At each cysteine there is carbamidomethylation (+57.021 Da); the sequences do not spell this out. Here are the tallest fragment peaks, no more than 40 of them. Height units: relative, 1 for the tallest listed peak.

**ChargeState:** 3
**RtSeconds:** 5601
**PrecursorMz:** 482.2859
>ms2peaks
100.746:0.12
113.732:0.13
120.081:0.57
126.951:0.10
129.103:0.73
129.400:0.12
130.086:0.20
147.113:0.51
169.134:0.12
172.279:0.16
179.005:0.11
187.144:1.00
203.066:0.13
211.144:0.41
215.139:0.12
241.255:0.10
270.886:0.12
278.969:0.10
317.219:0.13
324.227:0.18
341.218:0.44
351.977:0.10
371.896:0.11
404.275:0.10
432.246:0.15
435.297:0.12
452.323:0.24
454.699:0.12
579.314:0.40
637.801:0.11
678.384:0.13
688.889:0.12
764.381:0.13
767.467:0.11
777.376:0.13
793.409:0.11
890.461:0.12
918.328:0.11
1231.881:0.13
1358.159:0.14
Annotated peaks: 147.113 [y1 +K] | 317.219 [y3 +AV] | 432.246 [y4 +D] | 579.314 [y5 +F] | 678.384 [y6 +V] | 793.409 [y7 +D] | 452.323 [b4] | 767.467 [b7 +LSD] | 129.103 [y1-H2O] | 130.086 [y1-NH3] | 435.297 [b4-NH3] | 324.227 [int. IPL] | 120.081 [imm F]
Plausible peptides:
#1 KIPLLSDVFDAVK (0.99)
Mods: none
Molecular formula: C68H113N15O19
Calculated mass: 1443.8337 Da
Intensity explained: 43%
Cleavages seen: 7 of 12
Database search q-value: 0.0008
Order not shown by the fragments: K1-L4, L5-S6, A11-V12

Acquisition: Digested with trypsin. The data come from Q Exactive.